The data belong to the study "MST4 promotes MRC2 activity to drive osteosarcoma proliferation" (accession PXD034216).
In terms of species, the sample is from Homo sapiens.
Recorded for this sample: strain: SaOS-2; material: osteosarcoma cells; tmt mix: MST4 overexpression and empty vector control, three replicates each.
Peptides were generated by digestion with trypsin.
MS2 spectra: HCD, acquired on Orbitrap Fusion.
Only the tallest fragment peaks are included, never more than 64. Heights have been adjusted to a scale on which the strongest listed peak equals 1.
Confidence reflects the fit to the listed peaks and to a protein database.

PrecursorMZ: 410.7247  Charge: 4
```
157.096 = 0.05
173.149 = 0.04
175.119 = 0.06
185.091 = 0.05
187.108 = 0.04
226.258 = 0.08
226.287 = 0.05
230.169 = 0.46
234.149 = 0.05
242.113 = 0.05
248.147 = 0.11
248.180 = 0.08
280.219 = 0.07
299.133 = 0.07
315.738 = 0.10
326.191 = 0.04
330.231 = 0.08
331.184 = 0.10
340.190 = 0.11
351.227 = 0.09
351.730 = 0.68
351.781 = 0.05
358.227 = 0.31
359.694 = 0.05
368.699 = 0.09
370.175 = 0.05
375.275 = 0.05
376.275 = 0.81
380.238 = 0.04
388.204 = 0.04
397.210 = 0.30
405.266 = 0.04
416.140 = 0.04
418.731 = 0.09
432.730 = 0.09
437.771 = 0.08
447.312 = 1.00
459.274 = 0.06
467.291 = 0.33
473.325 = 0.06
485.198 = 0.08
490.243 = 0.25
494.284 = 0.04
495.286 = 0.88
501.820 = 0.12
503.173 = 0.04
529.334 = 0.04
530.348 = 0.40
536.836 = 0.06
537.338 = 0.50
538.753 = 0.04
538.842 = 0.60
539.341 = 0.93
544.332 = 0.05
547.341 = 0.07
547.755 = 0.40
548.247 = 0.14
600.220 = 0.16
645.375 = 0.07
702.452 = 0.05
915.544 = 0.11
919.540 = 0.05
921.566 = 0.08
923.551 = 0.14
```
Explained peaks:
ion	m/z
y1 +K[TMT6plex]	376.28
y2 +A	447.31
b2 +[TMT6plex]-GA	358.23
b3 +H	495.29
b3++	248.15
b5++ +PS	340.19
b6++ +G	368.70
b7++ +G	397.21
b8++ +A	432.73
b9++ +D	490.24
b10++ +D	547.76
b5-H2O++	331.18
b6-H2O++	359.69
b7-H2O++	388.20
b10-H2O++	538.75
a2	330.23
a3	467.29
int. PS-CO	157.10
int. PS	185.09
int. PSG	242.11
int. PSGG	299.13
int. PSGGAD	485.20
whole tag	230.17
Match: [TMT6plex]-GAHPSGGADDVAK[TMT6plex]
Chance of being right: 99%
Molecular formula: C64[13C]8H116N18[15N]2O23 | Precursor mass error: -2.1 ppm | Intensity explained: 51% | Protein match: Cytoskeleton-associated protein 4 (CKAP4, Q07065) | Location: 22-34 | Protein's organism: Homo sapiens | Precursor neutral mass: 1638.870 Da